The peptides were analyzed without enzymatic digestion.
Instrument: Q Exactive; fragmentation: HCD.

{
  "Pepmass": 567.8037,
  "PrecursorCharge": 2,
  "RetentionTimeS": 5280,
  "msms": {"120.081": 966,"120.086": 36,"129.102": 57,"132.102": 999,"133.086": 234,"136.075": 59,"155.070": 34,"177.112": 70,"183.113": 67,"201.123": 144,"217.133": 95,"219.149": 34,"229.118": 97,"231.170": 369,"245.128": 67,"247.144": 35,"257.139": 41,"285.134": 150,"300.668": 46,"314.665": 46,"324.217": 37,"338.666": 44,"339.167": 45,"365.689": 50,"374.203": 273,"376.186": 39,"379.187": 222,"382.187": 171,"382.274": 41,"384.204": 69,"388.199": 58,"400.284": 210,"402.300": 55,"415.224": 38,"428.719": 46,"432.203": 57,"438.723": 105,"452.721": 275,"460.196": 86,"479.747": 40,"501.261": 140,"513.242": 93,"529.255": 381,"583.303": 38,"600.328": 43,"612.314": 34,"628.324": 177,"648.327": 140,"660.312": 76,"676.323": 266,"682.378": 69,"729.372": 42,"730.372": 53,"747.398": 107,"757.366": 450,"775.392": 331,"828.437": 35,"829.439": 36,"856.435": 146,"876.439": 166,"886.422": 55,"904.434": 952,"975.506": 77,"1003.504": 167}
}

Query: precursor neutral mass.
That works out to 1133.593 Da: (m/z − 1.00728) × 2.

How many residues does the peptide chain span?
9 amino acid residues.

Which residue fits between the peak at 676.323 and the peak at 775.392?
The gap amounts to 99.069; the matching residue is valine (V) at residue mass 99.068.

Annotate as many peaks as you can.
mz,ion
132.102,y1 +L
231.170,y2 +V
245.128,b2 +FP
529.255,b4 +FH
676.323,b5 +F
338.666,b5 2+
775.392,b6 +V
388.199,b6 2+
904.434,b7 +E
452.721,b7 2+
1003.504,b8 +V
886.422,b7-H2O
217.133,a2
501.261,a4
648.327,a5
747.398,a6
876.439,a7
975.506,a8
201.123,int. VE-CO
219.149,int. FV-CO
229.118,int. VE
247.144,int. FV
257.139,int. FH-CO
285.134,int. FH
376.186,int. FVE
382.187,int. PFH
384.204,int. HFV
432.203,int. FHF
513.242,int. HFVE
628.324,int. PFHFV
757.366,int. PFHFVE
120.081,imm F

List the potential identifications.
FPFHFVEVL (very likely)